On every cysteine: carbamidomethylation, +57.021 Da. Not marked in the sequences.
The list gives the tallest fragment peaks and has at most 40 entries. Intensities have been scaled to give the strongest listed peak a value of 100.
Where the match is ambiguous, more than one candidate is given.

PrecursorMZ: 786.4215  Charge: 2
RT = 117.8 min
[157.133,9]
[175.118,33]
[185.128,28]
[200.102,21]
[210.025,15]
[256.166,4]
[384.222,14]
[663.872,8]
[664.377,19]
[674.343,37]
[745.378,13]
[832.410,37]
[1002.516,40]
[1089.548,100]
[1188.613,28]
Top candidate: ALAQVSGLSAPSVSER
ID confidence: firm
Formula: C66H114N20O24
Monoisotopic mass: 1570.8315 Da
Explained intensity: 90%
Bond coverage: 9 of 15
Protein: Transcriptional regulator, AsnC family (PP_4308, Q88EZ2)
Protein positions: 23-38
Organism: Pseudomonas putida
Ions assigned:
1089.548  y11
1002.516  y10
832.410  y8
674.343  y6
175.118  y1
185.128  b2
1188.613  y12
200.102  int. AQ
384.222  b4
745.378  y7
157.133  a2
256.166  b3

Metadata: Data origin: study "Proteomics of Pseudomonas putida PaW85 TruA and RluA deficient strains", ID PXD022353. Source organism: Pseudomonas putida KT2440. Sample conditions: strain: PaW85 (KT2440 isogenic); material: whole cells; genotype: rluA deletion; medium: M9 glucose + casamino acids; time: mid-log phase. Proteolysis was carried out with trypsin. Measured on LTQ Orbitrap XL.